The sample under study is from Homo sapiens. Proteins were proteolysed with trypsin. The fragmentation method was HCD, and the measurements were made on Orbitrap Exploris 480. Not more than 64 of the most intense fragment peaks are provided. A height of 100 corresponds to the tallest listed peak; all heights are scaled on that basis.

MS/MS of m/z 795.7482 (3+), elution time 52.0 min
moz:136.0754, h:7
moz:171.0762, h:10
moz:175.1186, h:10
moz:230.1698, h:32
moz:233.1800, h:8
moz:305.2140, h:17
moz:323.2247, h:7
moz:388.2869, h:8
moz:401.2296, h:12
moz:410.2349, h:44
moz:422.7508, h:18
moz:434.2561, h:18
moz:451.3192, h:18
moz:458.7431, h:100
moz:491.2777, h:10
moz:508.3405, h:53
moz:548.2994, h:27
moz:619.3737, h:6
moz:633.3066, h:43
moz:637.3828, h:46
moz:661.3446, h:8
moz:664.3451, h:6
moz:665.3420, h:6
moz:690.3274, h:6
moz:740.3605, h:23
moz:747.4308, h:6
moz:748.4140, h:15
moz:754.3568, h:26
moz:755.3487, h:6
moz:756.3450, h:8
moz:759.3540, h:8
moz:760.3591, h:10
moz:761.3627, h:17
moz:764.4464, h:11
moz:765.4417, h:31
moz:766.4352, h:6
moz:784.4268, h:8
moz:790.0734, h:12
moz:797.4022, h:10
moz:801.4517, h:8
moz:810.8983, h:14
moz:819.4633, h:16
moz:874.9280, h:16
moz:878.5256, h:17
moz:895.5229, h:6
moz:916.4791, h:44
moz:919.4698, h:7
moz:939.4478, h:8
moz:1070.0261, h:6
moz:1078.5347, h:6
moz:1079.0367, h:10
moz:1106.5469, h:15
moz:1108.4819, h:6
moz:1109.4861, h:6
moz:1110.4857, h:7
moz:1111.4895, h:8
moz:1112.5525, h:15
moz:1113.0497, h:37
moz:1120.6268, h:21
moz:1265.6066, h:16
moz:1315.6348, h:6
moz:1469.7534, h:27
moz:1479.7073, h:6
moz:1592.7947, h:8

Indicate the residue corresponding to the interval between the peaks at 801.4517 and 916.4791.
The residue matching the gap of 115.0274 is asparagine (N) with deamidation, residue mass 115.0269.

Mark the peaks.
458.74 → b(5) 2+
508.34 → y(2)
637.38 → y(3)
916.48 → b(5)
633.31 → b(8) 2+
765.44 → y(4)
1469.75 → y(10)
548.30 → b(2)
754.36 → b(10) 2+
1120.63 → y(7)
451.32 → y(1)
434.26 → b(1)
305.21 → cleaved tag
878.53 → y(5)
1265.61 → b(8)
874.93 → b(12) 2+
748.41 → y(4)-NH3
810.90 → b(11) 2+
790.07 → parent-NH3 3+
401.23 → b(4) 2+
939.45 → b(13) 2+
801.45 → b(4)
784.43 → b(4)-NH3
919.47 → y(13) 2+
619.37 → y(3)-H2O
690.33 → b(9) 2+
747.43 → y(4)-H2O

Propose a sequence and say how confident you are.
[TMTpro]-ENPRN[Deamidated]FSDNQLQEGK[TMTpro], near certain, 99%